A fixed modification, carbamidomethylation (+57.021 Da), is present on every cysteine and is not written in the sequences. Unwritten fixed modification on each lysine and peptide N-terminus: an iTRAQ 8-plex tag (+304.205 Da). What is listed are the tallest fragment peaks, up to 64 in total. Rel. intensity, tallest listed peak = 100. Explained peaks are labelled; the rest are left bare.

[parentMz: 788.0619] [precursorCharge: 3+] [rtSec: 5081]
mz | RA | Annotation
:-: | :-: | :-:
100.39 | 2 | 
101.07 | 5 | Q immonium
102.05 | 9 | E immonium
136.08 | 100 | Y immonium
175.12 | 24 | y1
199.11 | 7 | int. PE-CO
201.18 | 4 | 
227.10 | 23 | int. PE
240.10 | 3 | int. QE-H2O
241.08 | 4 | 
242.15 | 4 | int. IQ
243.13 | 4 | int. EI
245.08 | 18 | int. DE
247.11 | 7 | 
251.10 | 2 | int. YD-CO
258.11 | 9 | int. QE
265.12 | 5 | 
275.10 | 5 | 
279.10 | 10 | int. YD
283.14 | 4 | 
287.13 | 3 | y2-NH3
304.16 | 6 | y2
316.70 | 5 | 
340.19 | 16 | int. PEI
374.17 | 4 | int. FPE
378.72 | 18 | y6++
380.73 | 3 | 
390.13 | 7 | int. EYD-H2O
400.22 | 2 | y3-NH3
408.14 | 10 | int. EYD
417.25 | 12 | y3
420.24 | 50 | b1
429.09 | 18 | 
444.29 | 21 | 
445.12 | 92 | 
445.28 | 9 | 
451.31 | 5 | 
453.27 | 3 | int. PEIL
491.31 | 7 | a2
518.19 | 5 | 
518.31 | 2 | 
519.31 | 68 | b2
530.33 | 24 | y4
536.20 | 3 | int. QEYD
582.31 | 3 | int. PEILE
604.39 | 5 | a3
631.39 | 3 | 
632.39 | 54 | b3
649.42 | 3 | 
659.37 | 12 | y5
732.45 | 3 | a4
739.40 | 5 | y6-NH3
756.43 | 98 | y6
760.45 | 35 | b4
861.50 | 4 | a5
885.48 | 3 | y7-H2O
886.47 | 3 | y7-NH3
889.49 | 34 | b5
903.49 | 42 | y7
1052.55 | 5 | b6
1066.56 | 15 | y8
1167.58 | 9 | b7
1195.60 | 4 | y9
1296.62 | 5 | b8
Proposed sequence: DVIQEYDEYFPEILER
Probability correct: 99%
Molecular formula: C101[13C]7H160N23[15N]O35
Precursor error: -1.9 ppm
Bond coverage: 15 of 15
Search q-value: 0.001
Precursor neutral mass: 2361.164 Da

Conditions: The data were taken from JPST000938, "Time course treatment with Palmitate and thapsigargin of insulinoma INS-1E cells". The sample is from Rattus rattus. Sample details: material: INS-1E insulinoma cells; strain: INS-1E. The digestion used trypsin. Fragmentation: HCD; instrument: LTQ Orbitrap Velos.